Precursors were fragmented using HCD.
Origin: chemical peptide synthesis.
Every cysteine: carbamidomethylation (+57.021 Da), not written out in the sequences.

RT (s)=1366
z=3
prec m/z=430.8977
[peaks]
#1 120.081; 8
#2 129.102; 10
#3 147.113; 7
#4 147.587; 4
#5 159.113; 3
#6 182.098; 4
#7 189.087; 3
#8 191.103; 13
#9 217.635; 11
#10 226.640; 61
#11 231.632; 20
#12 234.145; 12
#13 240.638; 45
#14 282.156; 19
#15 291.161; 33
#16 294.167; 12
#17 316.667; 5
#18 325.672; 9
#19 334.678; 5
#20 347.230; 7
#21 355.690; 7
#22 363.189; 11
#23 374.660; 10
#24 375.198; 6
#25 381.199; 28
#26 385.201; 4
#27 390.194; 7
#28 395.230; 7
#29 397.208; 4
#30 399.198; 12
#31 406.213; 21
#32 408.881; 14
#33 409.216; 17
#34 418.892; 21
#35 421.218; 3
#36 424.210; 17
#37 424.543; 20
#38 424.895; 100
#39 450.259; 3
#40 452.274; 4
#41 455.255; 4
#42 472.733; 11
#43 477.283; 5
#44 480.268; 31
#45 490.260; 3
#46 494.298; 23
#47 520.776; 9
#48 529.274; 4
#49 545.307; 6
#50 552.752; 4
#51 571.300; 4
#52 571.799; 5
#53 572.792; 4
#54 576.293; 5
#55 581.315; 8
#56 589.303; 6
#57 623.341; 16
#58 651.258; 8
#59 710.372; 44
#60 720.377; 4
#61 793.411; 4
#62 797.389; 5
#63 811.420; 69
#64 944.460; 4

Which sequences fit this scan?
RHSVTSEFLSK (99%)

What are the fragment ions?
| m/z | ion |
|---|---|
| 120.081 | imm F |
| 129.102 | y1-H2O |
| 147.113 | y1 |
| 147.587 | b2++ |
| 182.098 | b3-H2O++ |
| 189.087 | int TS |
| 191.103 | b3++ |
| 231.632 | b4-H2O++ |
| 234.145 | y2 |
| 240.638 | b4++ |
| 282.156 | b5-H2O++ |
| 291.161 | b5++ |
| 294.167 | b2 |
| 325.672 | b6-H2O++ |
| 334.678 | b6++ |
| 347.230 | y3 |
| 355.690 | y6++ |
| 363.189 | b3-H2O |
| 381.199 | b3 |
| 390.194 | b7-H2O++ |
| 397.208 | y7-H2O++ |
| 399.198 | b7++ |
| 406.213 | y7++ |
| 424.895 | parent-H2O+++ |
| 452.274 | a4 |
| 472.733 | b8++ |
| 480.268 | b4 |
| 490.260 | y9-H2O++ |
| 494.298 | y4 |
| 529.274 | b9++ |
| 572.792 | b10++ |
| 581.315 | b5 |
| 623.341 | y5 |
| 710.372 | y6 |
| 793.411 | y7-H2O |
| 797.389 | b7 |
| 811.420 | y7 |
| 944.460 | b8 |

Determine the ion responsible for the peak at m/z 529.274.
The identity of the m/z 529.274 peak is b9++: the first 9 residues (RHSVTSEFL), charge 2+.

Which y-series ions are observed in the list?
y1, y2, y3, y4, y5, y6 and y7.

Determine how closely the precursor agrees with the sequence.
The computed m/z is 430.8982; the error is therefore -1.2 ppm.

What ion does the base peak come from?
mz=424.895; ion=parent-H2O+++; description=the whole peptide after loss of water